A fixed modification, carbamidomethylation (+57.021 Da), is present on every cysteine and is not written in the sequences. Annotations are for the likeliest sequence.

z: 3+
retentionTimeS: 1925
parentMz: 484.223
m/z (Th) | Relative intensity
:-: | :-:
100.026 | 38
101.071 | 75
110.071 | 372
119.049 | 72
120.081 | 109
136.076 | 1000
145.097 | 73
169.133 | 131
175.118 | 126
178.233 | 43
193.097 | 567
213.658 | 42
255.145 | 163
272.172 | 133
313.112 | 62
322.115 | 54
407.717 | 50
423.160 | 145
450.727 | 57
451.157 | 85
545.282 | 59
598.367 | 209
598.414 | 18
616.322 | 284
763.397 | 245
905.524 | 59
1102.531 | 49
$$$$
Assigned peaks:
mz,ion
175.118,y(1) +R
272.172,y(2) +P
545.282,y(4) +CL
616.322,y(5) +A
763.397,y(6) +F
450.727,y(7)(2+) +H
255.145,y(2)-17
193.097,a(2)
101.071,imm Q
110.071,imm H
120.081,imm F
136.076,imm Y
Assignment: GYQSDHFACLPR (99%)
Modifications: only the fixed ones
Formula: C63H91N19O19S
Share of listed intensity explained: 74%
Backbone bonds with an ion: 6 of 11
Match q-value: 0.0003

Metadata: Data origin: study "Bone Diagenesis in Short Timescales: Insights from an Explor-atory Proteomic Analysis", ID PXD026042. The analysed material came from Rattus rattus. Exploratory bottom-up proteomics of rat limb bones to see how post-mortem conditions affect bone protein decay over short forensic timescales. Whole carcasses and excised fleshed limbs were exposed on a plastic surface, and defleshed bones were buried in soil. Samples were retrieved at intervals over 28 weeks, with 0-week controls. Experimental condition: material: limb bone; extract: acid-insoluble guanidine hydrochloride extract. Digestion of the proteins employed trypsin. Acquired on Q Exactive HF.